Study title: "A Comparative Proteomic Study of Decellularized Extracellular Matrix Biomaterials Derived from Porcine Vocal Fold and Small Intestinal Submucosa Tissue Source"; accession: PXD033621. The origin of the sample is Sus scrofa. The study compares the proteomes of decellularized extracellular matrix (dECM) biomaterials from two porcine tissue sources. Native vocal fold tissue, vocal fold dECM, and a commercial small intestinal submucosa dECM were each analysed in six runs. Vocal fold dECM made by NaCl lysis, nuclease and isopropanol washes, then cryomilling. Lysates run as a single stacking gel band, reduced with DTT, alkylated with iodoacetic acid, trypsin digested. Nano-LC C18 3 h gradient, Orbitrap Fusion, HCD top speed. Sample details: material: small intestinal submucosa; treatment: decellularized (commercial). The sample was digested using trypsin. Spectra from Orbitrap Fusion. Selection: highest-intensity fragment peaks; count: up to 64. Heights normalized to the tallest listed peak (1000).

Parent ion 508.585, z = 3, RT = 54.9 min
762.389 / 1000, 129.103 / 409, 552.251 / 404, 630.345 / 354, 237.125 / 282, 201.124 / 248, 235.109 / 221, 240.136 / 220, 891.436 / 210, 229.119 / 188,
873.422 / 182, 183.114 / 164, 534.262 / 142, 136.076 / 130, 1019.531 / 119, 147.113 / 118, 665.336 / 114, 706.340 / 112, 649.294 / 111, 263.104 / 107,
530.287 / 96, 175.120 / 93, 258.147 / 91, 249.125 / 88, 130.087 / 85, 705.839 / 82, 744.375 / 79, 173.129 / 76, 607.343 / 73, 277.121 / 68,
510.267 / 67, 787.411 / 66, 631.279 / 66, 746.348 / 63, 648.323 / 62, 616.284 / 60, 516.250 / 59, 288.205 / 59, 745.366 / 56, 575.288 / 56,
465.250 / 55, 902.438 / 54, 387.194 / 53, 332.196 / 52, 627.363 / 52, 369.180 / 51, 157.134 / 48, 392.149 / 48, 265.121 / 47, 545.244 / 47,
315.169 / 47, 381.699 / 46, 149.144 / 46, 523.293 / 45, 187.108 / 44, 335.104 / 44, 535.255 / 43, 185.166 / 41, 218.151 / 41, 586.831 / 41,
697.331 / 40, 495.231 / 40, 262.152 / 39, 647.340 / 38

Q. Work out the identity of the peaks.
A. 147.113 [y1 +K]; 218.151 [y2 +A]; 332.196 [y3 +N]; 495.231 [y4 +M[+31.9898]]; 552.251 [y5 +G]; 665.336 [y6 +L]; 762.389 [y7 +P]; 381.699 [y7^2]; 891.436 [y8 +E]; 1019.531 [y9 +K]; 510.267 [y9^2]; 648.323 [y11^2 +FE]; 705.839 [y12^2 +D]; 229.119 [b2 +ID]; 129.103 [y1-H2O]; 130.087 [y1-NH3]; 315.169 [y3-NH3]; 745.366 [y7-NH3]; 873.422 [y8-H2O]; 697.331 [y12-NH3^2]; 744.375 [b6-H2O]; 201.124 [a2]; 235.109 [int(DF-CO)]; 240.136 [int(EK-H2O)]; 249.125 [int(FE-CO)]; 258.147 [int(EK)]; 263.104 [int(DF)]; 277.121 [int(FE)]; 335.104 [int(GM[+31.9898]N)]; 369.180 [int(EKE-H2O)]; 387.194 [int(EKE)]; 392.149 [int(DFE)]; 534.262 [int(FEKE)]; 545.244 [int(PLGM[+31.9898]N)]; 616.284 [int(PLGM[+31.9898]NA)]; 706.340 [y12^2+i]

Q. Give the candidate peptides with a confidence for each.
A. IDFEKEPLGM[+31.9898]NAK [fairly high, 85%]

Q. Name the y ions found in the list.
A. y1, y2, y3, y4, y5, y6, y7, y8, y9, y11 and y12.